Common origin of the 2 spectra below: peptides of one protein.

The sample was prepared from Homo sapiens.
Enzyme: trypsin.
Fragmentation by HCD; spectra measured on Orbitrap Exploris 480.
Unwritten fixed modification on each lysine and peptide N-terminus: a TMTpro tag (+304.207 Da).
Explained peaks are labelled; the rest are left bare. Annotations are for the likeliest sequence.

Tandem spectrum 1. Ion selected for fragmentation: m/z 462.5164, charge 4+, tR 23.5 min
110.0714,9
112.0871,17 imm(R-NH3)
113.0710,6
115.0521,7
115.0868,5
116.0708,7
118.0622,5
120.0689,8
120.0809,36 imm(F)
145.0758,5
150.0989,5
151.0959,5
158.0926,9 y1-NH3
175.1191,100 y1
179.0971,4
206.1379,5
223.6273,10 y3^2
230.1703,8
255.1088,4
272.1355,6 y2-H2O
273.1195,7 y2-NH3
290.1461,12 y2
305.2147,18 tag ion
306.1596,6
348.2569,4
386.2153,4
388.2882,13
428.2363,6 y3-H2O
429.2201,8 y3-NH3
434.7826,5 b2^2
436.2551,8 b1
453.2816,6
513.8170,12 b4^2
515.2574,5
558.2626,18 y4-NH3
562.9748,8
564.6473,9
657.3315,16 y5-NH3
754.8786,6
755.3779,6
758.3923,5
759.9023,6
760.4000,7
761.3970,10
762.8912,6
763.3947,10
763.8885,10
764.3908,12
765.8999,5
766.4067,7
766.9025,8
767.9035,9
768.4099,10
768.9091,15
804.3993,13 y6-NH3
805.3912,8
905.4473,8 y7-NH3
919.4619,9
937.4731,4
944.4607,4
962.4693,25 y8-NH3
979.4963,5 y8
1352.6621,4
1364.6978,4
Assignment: MKGTFVERDR
Reliability: very strong, 99%
Next best: none

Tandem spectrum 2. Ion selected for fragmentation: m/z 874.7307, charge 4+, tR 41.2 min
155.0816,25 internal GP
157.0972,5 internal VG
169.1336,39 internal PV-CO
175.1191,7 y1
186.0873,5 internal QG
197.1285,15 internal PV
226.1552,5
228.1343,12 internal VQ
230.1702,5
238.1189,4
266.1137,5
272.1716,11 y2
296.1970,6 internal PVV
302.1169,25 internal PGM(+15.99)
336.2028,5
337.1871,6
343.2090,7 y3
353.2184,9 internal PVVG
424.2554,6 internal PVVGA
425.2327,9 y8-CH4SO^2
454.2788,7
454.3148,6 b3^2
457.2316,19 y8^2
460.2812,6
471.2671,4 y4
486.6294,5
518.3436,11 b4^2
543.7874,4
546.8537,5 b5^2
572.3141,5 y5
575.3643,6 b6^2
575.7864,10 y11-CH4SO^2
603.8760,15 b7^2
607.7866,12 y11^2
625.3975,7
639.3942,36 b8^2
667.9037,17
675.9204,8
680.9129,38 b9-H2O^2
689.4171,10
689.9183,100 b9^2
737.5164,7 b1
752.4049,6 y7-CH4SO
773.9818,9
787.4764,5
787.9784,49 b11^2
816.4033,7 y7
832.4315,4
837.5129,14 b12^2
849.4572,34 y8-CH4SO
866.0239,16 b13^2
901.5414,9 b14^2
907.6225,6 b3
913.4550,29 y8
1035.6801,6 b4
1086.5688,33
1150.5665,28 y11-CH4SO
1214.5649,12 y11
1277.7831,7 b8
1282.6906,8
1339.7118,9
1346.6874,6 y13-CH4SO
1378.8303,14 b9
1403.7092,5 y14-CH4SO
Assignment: KAVQGGGATPVVGAVQGPVPGM(+15.99)PPM(+15.99)TQAPR
Reliability: very strong, 99%
Next best: none

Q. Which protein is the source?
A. U1 small nuclear ribonucleoprotein A (SNRPA, P09012).

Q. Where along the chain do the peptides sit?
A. MKGTFVERDR (97-106), KAVQGGGATPVVGAVQGPVPGMPPMTQAPR (123-152).

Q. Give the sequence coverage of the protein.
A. A total of 40 of 282 residues (14%).